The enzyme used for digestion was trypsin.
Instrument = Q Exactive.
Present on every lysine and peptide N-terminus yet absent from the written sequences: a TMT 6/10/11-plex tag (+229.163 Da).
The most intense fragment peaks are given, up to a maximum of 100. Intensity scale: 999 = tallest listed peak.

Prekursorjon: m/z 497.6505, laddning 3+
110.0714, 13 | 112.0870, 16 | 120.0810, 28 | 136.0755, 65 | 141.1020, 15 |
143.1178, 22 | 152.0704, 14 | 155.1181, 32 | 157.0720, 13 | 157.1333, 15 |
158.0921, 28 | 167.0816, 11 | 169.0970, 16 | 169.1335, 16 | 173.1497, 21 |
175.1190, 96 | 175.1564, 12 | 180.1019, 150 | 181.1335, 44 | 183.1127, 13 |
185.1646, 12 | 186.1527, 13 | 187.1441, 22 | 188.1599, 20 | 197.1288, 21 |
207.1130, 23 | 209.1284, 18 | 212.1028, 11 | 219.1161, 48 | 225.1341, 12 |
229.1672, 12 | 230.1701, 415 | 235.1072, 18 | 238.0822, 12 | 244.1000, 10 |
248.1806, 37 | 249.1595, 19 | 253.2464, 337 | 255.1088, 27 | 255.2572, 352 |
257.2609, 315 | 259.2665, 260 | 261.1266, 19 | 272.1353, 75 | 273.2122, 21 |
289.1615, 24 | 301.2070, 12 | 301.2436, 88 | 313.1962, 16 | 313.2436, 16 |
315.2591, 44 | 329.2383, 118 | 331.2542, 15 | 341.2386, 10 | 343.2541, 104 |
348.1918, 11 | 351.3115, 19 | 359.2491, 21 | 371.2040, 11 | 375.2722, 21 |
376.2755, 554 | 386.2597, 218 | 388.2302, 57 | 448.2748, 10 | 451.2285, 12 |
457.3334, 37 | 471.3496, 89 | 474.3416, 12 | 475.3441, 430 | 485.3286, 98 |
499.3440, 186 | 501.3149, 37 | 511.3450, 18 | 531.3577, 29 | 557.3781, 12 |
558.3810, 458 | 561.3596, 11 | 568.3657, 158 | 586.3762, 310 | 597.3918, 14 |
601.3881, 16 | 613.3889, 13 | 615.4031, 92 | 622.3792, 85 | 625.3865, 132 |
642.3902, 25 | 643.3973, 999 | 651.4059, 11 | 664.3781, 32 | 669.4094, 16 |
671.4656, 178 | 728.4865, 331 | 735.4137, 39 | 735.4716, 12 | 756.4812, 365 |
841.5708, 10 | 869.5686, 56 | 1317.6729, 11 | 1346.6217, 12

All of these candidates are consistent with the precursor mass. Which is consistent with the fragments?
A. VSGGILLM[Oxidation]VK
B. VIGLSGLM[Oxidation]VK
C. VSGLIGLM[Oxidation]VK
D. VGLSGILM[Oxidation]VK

Answer: D

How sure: 99%
Fragment matches: 376.2755 y1; 475.3441 y2; 622.3792 y3; 329.2383 b1; 386.2597 b2; 499.3440 b3; 586.3762 b4; 643.3973 b5; 756.4812 b6; 869.5686 b7; 359.2491 y1-NH3; 457.3334 y2-H2O; 671.4656 y4-CH4SO; 568.3657 b4-H2O; 625.3865 b5-H2O; 301.2436 a1; 471.3496 a3; 558.3810 a4; 615.4031 a5; 728.4865 a6; 841.5708 a7; 261.1266 internal-LM[Oxidation]; 230.1701 cleaved tag